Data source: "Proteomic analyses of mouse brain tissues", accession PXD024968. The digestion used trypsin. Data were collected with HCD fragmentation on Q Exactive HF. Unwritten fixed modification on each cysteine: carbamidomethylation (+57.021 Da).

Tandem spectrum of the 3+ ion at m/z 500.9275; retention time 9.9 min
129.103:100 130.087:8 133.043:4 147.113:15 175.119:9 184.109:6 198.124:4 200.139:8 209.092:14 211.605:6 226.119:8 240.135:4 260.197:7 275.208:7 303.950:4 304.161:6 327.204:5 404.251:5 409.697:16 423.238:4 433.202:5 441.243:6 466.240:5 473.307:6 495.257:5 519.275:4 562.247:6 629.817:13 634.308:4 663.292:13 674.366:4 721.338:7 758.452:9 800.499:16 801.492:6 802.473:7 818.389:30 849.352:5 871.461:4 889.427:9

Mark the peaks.
129.10 = y1-H2O; 130.09 = y1-NH3; 147.11 = y1; 226.12 = b2-NH3; 260.20 = y2; 404.25 = y4; 409.70 = y8(2+); 466.24 = b5-H2O; 495.26 = precursor-NH3(3+); 519.28 = y5; 629.82 = y13(2+); 634.31 = y6; 721.34 = y7; 818.39 = y8; 889.43 = y9

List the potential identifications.
1. NKGPSKAPSDDGSLK	0.99

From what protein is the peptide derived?
Unconventional myosin-XVIIIa (Myo18a, Q9JMH9), residues 1986 to 2000.

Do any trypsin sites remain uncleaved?
Missed sites: 2, after K2 and K6.

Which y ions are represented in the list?
y1, y2, y4, y5, y6, y7, y8, y9 and y13.